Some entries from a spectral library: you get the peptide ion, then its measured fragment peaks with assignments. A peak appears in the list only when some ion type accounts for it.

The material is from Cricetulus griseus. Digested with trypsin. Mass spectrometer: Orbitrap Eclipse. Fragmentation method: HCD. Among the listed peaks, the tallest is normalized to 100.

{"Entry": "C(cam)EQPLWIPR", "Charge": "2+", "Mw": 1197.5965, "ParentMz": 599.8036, "mz_array": [133.043, 175.119, 262.084, 272.171, 290.079, 385.256, 418.140, 571.341, 781.472, 892.506, 909.530], "intensity_array": [9, 29, 26, 31, 36, 13, 29, 16, 100, 12, 26], "label": ["a1", "y1", "a2", "y2", "b2", "y3", "b3", "y4", "y6", "y7-NH3", "y7"]}
Chance of being right: 0.99

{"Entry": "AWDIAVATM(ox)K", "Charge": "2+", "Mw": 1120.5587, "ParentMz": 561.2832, "mz_array": [129.103, 147.113, 230.129, 258.122, 373.151, 466.231, 565.304, 572.337, 636.341, 749.410, 800.452, 864.442], "intensity_array": [35, 36, 73, 99, 68, 47, 32, 28, 77, 99, 62, 100], "label": ["y1-H2O", "y1", "a2", "b2", "b3", "y4", "y5", "y6-CH4SO", "y6", "y7", "y8-CH4SO", "y8"]}
Chance of being right: 0.99

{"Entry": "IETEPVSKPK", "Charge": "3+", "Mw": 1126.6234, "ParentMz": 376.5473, "mz_array": [129.102, 215.139, 243.134, 244.167, 328.211, 383.726, 459.291, 498.770, 558.358, 655.417], "intensity_array": [100, 41, 27, 25, 63, 19, 55, 23, 31, 70], "label": ["y1-H2O", "a2", "b2", "y2", "y6++", "y7-H2O++", "y4", "y9-H2O++", "y5", "y6"]}
Chance of being right: 0.99